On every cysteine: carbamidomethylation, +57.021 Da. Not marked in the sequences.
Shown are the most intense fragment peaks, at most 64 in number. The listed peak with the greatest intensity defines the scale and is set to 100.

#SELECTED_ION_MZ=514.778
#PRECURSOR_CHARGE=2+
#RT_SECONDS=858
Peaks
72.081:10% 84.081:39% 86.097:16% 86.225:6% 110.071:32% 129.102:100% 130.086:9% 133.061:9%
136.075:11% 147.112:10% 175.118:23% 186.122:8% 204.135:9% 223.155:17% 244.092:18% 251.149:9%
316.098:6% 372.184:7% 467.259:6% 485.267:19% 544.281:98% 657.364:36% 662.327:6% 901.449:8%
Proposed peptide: DQKLPSANR, very strong, 99%
Modifications: none
Formula: C42H73N15O15
Bonds covered: 4 of 8
Protein: Bifunctional glutamate/proline--tRNA ligase (A0A7M7QFY7)
Taxon: Nasonia vitripennis
Marked peaks: y1+ = 175.118, y5+ = 544.281, y6+ = 657.364, b2+ = 244.092, b3+ = 372.184, b4+ = 485.267, b4-H2O+ = 467.259, immonium K-NH3 = 84.081, immonium L/I = 86.097

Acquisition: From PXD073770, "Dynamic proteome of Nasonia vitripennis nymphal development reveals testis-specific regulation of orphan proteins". This sample is of Nasonia vitripennis origin. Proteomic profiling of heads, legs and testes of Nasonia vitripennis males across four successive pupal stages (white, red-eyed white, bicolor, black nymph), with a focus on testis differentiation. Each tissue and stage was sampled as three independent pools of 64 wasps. Proteins were proteolysed with trypsin. Note that the instrument was Q Exactive HF.